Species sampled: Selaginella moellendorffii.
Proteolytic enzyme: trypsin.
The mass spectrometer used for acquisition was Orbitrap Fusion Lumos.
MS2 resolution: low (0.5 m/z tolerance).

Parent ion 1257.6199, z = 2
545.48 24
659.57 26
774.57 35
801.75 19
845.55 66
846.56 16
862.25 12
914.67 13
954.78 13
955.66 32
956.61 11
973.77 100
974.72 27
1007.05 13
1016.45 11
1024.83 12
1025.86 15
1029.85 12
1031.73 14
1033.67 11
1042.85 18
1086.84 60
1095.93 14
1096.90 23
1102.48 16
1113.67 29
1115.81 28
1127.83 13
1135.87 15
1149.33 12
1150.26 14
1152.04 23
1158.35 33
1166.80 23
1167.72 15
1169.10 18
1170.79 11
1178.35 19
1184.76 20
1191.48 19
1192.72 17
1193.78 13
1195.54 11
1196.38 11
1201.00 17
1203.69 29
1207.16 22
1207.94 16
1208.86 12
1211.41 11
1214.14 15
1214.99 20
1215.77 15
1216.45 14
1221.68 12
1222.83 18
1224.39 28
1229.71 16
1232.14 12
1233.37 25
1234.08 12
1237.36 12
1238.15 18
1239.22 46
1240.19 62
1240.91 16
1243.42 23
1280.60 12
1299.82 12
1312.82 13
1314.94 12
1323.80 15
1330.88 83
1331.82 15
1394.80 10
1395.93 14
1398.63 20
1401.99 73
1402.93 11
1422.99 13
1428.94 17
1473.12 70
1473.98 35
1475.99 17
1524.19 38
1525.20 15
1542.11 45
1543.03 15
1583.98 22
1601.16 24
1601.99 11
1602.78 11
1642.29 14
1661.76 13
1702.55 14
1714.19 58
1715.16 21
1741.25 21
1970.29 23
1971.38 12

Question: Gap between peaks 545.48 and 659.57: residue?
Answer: The observed gap, 114.09, agrees with the residue mass of asparagine (N), 114.04.

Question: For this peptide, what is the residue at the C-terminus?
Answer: Arginine (R).

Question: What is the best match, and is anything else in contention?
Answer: ETNIETILQAADEIQADNPSVSR (confidence 99%)

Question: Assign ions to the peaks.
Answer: y5 545.48; y6 659.57; y7 774.57; b7 801.75; y8 845.55; y8 iso1 846.56; b8 914.67; y9 973.77; y9 iso1 974.72; b9-H2O 1024.83; b9-NH3 1025.86; b9 1042.85; y10 1086.84; b10-H2O 1095.93; b10-NH3 1096.90; b10 1113.67; b11-H2O 1166.80; b11-H2O iso1 1167.72; b11 1184.76; b12 1299.82; y12 1330.88; y12 iso1 1331.82; y13 1401.99; y13 iso1 1402.93; b13 1428.94; y14 1473.12; y14 iso1 1473.98; b14 1542.11; b14 iso1 1543.03; y15-NH3 1583.98; y15 1601.16; y15 iso1 1601.99; y16 1714.19; y16 iso1 1715.16; b16 1741.25; b18 1970.29; b18 iso1 1971.38

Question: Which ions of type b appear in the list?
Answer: b7, b8, b9, b10, b11, b12, b13, b14, b16 and b18.

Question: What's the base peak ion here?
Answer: It is y9 at m/z 973.77: the last 9 residues (QADNPSVSR), charge 1+.

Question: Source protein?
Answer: 1,3-beta-glucan synthase (Gsl7-1, D8T771), residues 50 to 72; the same sequence is also encoded elsewhere (other genes: 1).

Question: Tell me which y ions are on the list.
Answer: y5, y6, y7, y8, y9, y10, y12, y13, y14, y15 and y16.